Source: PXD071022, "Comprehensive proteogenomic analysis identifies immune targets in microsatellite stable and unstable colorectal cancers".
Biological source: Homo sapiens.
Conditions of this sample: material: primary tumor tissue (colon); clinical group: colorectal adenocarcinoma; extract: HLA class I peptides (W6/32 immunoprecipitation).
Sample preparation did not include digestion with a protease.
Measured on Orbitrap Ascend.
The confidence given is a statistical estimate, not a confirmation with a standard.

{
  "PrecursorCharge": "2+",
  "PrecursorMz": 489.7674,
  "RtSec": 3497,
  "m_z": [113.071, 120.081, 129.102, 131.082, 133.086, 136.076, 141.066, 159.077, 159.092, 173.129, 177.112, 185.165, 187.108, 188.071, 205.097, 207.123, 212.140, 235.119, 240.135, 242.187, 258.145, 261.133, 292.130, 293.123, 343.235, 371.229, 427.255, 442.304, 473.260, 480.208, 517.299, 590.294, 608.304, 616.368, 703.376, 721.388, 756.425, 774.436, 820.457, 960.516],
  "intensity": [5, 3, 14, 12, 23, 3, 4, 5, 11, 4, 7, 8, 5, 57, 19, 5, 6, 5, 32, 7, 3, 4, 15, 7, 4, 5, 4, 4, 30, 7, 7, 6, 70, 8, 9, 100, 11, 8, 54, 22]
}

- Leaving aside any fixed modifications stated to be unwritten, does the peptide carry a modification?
  No, none.

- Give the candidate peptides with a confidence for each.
  GTVLKTSSW, 99%

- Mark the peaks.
  131.082 a2; 141.066 b2-H2O; 159.077 b2; 159.092 W immonium; 205.097 y1; 240.135 b3-H2O; 242.187 int(LK); 258.145 b3; 292.130 y2; 343.235 a4; 371.229 b4; 442.304 int(TVLK); 480.208 y4; 590.294 y5-H2O; 608.304 y5; 703.376 y6-H2O; 721.388 y6; 756.425 b8-H2O; 774.436 b8; 820.457 y7